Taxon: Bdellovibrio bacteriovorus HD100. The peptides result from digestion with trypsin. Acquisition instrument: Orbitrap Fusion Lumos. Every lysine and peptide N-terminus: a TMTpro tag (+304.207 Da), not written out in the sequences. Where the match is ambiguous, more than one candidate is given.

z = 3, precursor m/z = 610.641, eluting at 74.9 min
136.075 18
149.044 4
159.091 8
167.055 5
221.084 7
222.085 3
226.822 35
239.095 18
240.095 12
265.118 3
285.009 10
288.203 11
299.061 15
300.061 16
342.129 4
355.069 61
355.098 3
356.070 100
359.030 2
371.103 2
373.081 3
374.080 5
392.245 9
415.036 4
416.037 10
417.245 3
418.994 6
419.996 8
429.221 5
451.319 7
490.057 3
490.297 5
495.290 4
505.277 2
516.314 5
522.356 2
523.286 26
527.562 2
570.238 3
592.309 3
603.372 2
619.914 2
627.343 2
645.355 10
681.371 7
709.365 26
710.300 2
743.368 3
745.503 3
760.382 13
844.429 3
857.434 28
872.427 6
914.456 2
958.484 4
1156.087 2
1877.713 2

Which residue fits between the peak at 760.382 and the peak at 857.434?
Peak-to-peak difference 97.052; matches proline (P), residue mass 97.053.

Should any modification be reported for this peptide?
No, none.

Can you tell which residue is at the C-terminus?
R, that is, arginine.

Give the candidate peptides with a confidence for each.
SMWYTPDEVEIR (prob. 0.99)

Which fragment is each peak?
imm(Y) = 136.075 | imm(W) = 159.091 | y2 = 288.203 | internal PDE = 342.129 | b1 = 392.245 | y3 = 417.245 | y7 2+ = 429.221 | a2 = 495.290 | b2-H2O = 505.277 | y4 = 516.314 | b2 = 523.286 | internal PDEVE = 570.238 | y5-H2O = 627.343 | y5 = 645.355 | a3 = 681.371 | b3 = 709.365 | y6 = 760.382 | a4 = 844.429 | y7 = 857.434 | b4 = 872.427 | y8 = 958.484